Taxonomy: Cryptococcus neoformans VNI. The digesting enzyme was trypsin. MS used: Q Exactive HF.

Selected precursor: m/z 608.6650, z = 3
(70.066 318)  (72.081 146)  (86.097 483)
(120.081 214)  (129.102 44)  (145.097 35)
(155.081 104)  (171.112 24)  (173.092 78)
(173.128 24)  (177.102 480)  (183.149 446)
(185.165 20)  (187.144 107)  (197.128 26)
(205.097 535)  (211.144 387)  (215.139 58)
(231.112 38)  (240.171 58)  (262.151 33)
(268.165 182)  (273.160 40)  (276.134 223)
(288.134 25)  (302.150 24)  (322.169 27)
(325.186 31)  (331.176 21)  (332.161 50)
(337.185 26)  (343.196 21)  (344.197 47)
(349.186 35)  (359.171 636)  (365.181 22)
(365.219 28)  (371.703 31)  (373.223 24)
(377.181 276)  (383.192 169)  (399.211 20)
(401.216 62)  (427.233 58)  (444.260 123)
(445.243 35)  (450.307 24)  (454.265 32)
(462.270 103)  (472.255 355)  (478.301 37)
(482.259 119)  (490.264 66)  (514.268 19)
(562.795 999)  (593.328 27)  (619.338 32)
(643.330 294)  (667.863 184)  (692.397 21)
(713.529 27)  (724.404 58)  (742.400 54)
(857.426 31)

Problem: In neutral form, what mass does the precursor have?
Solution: 1822.973 Da, from (m/z − 1.00728) × 3.

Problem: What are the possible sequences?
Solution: GFATIPLPGIDVPFHSR
Probability correct: 0.99

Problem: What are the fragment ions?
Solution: 262.151 -> y2 +SR; 399.211 -> y3 +H; 643.330 -> y5 +PF; 322.169 -> y5++; 742.400 -> y6 +V; 371.703 -> y6++; 857.426 -> y7 +D; 514.268 -> y9++ +GI; 562.795 -> y10++ +P; 619.338 -> y11++ +L; 667.863 -> y12++ +P; 724.404 -> y13++ +I; 205.097 -> b2 +GF; 276.134 -> b3 +A; 377.181 -> b4 +T; 490.264 -> b5 +I; 359.171 -> b4-H2O; 472.255 -> b5-H2O; 177.102 -> a2; 349.186 -> a4; 462.270 -> a5; 145.097 -> internal-AT-CO; 155.081 -> internal-PG; 171.112 -> internal-GI; 173.092 -> internal-AT; 183.149 -> internal-IP-CO; 187.144 -> internal-TI-CO; 197.128 -> internal-VP; 211.144 -> internal-IP; 215.139 -> internal-TI; 268.165 -> internal-LPG; 344.197 -> internal-VPF; 365.219 -> internal-PLPG; 383.192 -> internal-PGID; 478.301 -> internal-PLPGI; 482.259 -> internal-PGIDV; 593.328 -> internal-PLPGID; 70.066 -> P immonium; 72.081 -> V immonium; 86.097 -> L/I immonium; 120.081 -> F immonium

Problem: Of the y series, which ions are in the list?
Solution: y2, y3, y5, y6, y7, y9, y10, y11, y12 and y13.

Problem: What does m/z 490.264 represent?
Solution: The peak at m/z 490.264 is the ion b5, which here means the first 5 residues (GFATI), charge 1+.